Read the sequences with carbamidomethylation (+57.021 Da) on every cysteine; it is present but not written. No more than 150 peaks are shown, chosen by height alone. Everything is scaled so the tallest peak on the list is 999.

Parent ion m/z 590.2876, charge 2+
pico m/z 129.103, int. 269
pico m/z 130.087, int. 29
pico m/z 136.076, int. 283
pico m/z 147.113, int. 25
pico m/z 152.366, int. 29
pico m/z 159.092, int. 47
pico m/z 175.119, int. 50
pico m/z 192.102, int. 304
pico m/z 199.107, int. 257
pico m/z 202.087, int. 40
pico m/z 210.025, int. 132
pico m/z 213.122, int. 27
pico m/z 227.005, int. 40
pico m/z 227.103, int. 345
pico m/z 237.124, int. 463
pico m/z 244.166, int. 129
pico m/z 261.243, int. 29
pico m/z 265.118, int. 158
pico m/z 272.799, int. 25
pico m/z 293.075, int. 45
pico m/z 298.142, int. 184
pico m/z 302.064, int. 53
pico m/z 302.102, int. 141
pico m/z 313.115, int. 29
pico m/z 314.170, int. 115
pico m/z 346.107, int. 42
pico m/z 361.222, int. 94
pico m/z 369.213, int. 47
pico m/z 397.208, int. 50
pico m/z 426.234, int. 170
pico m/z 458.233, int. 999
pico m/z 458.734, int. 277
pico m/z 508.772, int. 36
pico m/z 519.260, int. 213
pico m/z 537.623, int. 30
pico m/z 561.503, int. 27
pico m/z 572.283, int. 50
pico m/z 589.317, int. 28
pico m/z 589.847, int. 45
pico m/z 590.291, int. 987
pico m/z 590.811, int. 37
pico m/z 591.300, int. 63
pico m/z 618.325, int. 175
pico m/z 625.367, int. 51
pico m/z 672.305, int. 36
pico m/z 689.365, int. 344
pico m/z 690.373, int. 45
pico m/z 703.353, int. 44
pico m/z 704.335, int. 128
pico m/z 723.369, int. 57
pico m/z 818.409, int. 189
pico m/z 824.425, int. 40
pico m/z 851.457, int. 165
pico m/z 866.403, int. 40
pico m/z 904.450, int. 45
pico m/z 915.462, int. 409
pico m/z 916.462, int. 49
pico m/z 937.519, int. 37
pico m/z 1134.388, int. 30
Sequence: YTPEAVGM[Oxidation]APK, confident, 99%
Modifications: oxidation on M8 | Monoisotopic mass: 1178.5642 Da | Share of listed intensity explained: 75% | Bond coverage: 7 of 10 | Taxon: Liquorilactobacillus hordei
Assigned peaks:
m/z 129.103: y1-H2O
m/z 130.087: y1-NH3
m/z 136.076: immonium Y
m/z 147.113: y1
m/z 199.107: int(TP)
m/z 227.103: int(PE)
m/z 237.124: a2
m/z 244.166: y2
m/z 265.118: b2
m/z 298.142: int(PEA)
m/z 397.208: int(PEAV)
m/z 426.234: y9-CH4SO++
m/z 458.233: y9++
m/z 458.734: y9++ isotope
m/z 519.260: y5
m/z 590.291: prec++
m/z 618.325: y6
m/z 625.367: y7-CH4SO
m/z 689.365: y7
m/z 690.373: y7 isotope
m/z 818.409: y8
m/z 851.457: y9-CH4SO
m/z 915.462: y9
m/z 916.462: y9 isotope

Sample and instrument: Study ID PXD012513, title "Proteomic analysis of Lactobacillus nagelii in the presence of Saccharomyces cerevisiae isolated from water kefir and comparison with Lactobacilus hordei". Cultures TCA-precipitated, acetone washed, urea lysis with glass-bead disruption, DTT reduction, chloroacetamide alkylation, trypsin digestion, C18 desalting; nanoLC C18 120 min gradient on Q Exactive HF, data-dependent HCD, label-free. Sample conditions: organism: Liquorilactobacillus hordei; strain: TMW 1.1822; material: whole culture cells; treatment: none (single culture); time: 10 hour; medium: water kefir medium. The proteins had been digested by trypsin. Fragment spectra were generated by HCD and measured on Q Exactive HF.